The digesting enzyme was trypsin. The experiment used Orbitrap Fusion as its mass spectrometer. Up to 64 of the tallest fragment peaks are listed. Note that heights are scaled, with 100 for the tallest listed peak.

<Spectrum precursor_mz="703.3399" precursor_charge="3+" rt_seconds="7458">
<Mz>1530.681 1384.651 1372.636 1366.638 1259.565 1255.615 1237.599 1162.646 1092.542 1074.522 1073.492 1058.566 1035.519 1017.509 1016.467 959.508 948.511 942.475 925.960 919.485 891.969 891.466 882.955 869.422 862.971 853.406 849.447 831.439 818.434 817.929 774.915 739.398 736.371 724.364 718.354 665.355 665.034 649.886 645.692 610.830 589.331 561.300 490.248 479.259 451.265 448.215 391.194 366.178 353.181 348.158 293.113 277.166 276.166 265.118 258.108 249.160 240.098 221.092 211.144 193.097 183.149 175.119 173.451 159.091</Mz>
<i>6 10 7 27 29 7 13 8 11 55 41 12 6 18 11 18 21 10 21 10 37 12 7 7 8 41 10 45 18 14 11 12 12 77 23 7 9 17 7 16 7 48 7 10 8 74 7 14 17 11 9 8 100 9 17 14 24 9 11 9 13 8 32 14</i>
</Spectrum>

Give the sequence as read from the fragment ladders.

Precursor m/z = 703.3399, charge = 3+, neutral mass = 2106.998 Da.

y ions: C-terminus first, starting mass water plus a proton (19.018):
y1 175.119: +156.101 = R
y2 276.166: +101.047 = T
y3 391.194: +115.028 = D
y4 448.215: +57.021 = G
y5 561.300: +113.085 = L/I
y6 724.364: +163.064 = Y
y7 853.406: +129.042 = E
y8 1016.467: +163.061 = Y
y9 1073.492: +57.025 = G
y10 1259.565: +186.073 = W
Mass difference, last y ion to MH+: 848.44 = a gap that this step does not resolve

b ions, from the N-terminus, starting at a proton (1.007):
b2 258.108: +257.101 = a gap (could be A + W, or E + Q, in either order)
b ion 736.371: +478.263 = a gap that this step does not resolve
b ion 849.447: +113.076 = L/I
b ion 1035.519: +186.072 = W
b ion 1092.542: +57.023 = G
b ion 1255.615: +163.073 = Y
b ion 1384.651: +129.036 = E

Putting the steps together: <257.101><478.263>LWGYEYLGDTR. This is not a full sequence. L = Leu or Ile.

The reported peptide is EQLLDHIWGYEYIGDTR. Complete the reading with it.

EQ accounts for the 257.101 gap (calc. 257.101).
LLDH accounts for the 478.263 gap (calc. 478.254).
Peptide mass: 2107.001 Da (calculated).

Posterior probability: 0.99
Annotated peaks:
159.091  immonium W
175.119  y1+
193.097  int(GY-CO)
221.092  int(GY)
240.098  b2-H2O+
258.108  b2+
265.118  int(YE-CO)
276.166  y2+
293.113  int(YE)
353.181  b3-H2O+
366.178  int(LDH)
391.194  y3+
448.215  y4+
479.259  int(LLDH)
561.300  y5+
718.354  b6-H2O+
724.364  y6+
736.371  b6+
831.439  b7-H2O+
849.447  b7+
853.406  y7+
869.422  y14++
925.960  y15++
1016.467  y8+
1017.509  b8-H2O+
1035.519  b8+
1073.492  y9+
1092.542  b9+
1237.599  b10-H2O+
1255.615  b10+
1259.565  y10+
1366.638  b11-H2O+
1384.651  b11+
1530.681  b12-NH3+